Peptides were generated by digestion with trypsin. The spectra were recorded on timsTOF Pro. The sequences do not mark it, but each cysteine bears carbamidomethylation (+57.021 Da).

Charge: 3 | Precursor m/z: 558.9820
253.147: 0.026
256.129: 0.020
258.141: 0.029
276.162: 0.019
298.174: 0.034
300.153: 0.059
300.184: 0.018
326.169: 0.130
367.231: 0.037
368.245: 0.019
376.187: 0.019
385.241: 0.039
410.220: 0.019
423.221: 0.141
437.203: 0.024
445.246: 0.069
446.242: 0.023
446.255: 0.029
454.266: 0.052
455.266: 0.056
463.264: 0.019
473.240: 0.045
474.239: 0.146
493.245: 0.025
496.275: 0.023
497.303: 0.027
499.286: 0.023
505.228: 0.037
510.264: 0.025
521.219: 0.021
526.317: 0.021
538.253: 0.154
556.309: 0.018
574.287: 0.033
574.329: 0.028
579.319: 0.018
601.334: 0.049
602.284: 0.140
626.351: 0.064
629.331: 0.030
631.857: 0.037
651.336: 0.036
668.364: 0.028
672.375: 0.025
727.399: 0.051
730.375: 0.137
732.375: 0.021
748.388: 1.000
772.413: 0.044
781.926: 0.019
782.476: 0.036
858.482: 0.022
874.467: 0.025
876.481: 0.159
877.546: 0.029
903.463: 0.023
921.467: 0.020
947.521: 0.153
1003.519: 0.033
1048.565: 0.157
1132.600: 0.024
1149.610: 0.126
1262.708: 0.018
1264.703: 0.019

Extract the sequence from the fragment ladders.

Neutral mass 1673.924 Da (precursor m/z 558.9820, 3+).

The y ions, taken from the C-terminus, build up from water plus a proton (19.018):
y ion 423.221: +404.203 = unidentified residues
y ion 538.253: +115.032 = D
y ion 651.336: +113.083 = L/I
y ion 748.388: +97.052 = P
y ion 876.481: +128.093 = K
y ion 947.521: +71.040 = A
y ion 1048.565: +101.044 = T
y ion 1149.610: +101.045 = T
y ion 1262.708: +113.098 = L/I
Last y ion to MH+: 412.22 = unidentified residues

Start at 1.007 (a proton) and follow the b series from the N-terminus:
b ion 300.153: +299.146 = a gap that fits L/I + W (order open)
b ion 526.317: +226.164 = tentatively L/I + L/I

Across the two ladders, b 300.153 to the complement of y 1262.708: 113.08 = L/I

Reading, N- to C-terminus: [299.146]LLTTAKPLD[404.203] (unresolved stretches are given as masses). Mass does not tell L from I, so L stands for either.

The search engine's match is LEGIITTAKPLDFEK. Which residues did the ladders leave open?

The gap of 299.146 is LEG, calculated 299.148.
The gap of 404.203 is FEK, calculated 404.206.
Its calculated mass is 1673.924 Da, and the precursor gives 1673.924.

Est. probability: 99%
Identified fragments:
- y2-H2O, 258.141
- b3, 300.153
- y5²⁺, 326.169
- LDF internal, 376.187
- GIIT internal, 385.241
- y3, 423.221
- KPLD internal, 454.266
- b9-H2O²⁺, 455.266
- PLDF internal, 473.240
- LDFE internal, 505.228
- y4-NH3, 521.219
- b5, 526.317
- y4, 538.253
- PLDFE internal, 602.284
- y11²⁺, 631.857
- y5, 651.336
- y6-H2O, 730.375
- y6, 748.388
- y14-H2O²⁺, 772.413
- y7-H2O, 858.482
- y7, 876.481
- y8, 947.521
- y9, 1048.565
- y10-NH3, 1132.600
- y10, 1149.610
- y11, 1262.708